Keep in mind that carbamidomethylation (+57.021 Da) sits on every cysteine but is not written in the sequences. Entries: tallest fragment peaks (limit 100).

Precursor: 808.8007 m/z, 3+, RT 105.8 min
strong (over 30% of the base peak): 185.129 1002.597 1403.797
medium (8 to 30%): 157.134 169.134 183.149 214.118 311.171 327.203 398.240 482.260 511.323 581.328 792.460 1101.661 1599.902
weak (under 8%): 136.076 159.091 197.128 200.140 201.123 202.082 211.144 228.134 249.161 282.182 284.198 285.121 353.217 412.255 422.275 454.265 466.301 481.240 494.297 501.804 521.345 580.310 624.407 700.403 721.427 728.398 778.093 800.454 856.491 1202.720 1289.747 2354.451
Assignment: AIVNLISNPVNSTVPIAAEVFKK
Probability: 0.99
Other possibilities: none
PTMs: none
Calculated monoisotopic mass: 2423.3788 Da
Share of listed intensity explained: 89%
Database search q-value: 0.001
From protein: malate dehydrogenase (KK1_000699, A0A151SIF2)
Species: Cajanus cajan
Precursor neutral mass: 2423.380 Da
Matched peaks: 157.134 = a(2)+ | 169.134 = int. PV-CO | 183.149 = int. PI-CO | 185.129 = b(2)+ | 197.128 = int. PV | 200.140 = int. NL-CO | 201.123 = int. IS | 202.082 = int. SN | 211.144 = int. PI | 214.118 = int. VN | 228.134 = int. NL | 282.182 = int. PIA | 284.198 = b(3)+ | 311.171 = int. NPV | 327.203 = int. IVN | 353.217 = int. PIAA | 398.240 = b(4)+ | 422.275 = y(3)+ | 482.260 = int. PIAAE | 494.297 = b(5)-NH3+ | 501.804 = y(9)++ | 511.323 = b(5)+ | 521.345 = y(4)+ | 581.328 = int. PIAAEV | 624.407 = b(6)+ | 721.427 = y(6)+ | 792.460 = y(7)+ | 800.454 = y(15)++ | 1002.597 = y(9)+ | 1101.661 = y(10)+ | 1202.720 = y(11)+ | 1289.747 = y(12)+ | 1403.797 = y(13)+ | 1599.902 = y(15)+

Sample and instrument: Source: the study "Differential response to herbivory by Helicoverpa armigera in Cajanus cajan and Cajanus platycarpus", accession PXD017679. The sample was taken from Cajanus cajan. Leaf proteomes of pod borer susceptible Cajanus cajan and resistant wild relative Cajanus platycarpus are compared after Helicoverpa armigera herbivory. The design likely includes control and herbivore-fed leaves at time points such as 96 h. The peptides result from digestion with trypsin. Run on Q Exactive HF.